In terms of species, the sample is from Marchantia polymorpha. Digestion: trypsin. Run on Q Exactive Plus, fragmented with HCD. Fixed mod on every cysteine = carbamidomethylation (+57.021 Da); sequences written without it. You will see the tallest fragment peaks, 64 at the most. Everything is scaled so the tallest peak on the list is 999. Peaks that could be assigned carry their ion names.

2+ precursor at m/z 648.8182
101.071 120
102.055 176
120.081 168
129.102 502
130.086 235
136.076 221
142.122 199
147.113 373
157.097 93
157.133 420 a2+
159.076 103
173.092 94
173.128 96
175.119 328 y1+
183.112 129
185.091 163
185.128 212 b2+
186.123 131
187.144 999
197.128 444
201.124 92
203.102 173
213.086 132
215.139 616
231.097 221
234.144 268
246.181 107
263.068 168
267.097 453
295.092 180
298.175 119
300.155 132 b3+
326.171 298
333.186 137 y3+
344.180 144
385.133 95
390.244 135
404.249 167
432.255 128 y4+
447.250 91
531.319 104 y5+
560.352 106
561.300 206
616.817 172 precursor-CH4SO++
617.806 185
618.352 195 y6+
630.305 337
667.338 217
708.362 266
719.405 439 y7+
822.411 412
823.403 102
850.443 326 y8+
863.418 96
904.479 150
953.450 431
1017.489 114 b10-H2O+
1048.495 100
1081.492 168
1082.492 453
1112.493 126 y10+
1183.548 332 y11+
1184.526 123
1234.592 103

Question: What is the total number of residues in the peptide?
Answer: Peptide length = 12 residues.

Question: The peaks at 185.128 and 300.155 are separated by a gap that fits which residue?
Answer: Observed 115.027, residue mass 115.027, matched to aspartate (D).

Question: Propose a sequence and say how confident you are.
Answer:
#1 LADM[+15.9949]MTSVVASR, 0.95
Probably mixed in: ITEMNFNNVSK [z=2] - 147.11: y1+, 215.14: b2+, 234.14: y2+, 344.18: b3+, 561.30: y5+, 708.36: y6+, 822.41: y7+, 953.45: y8+, 1082.49: y9+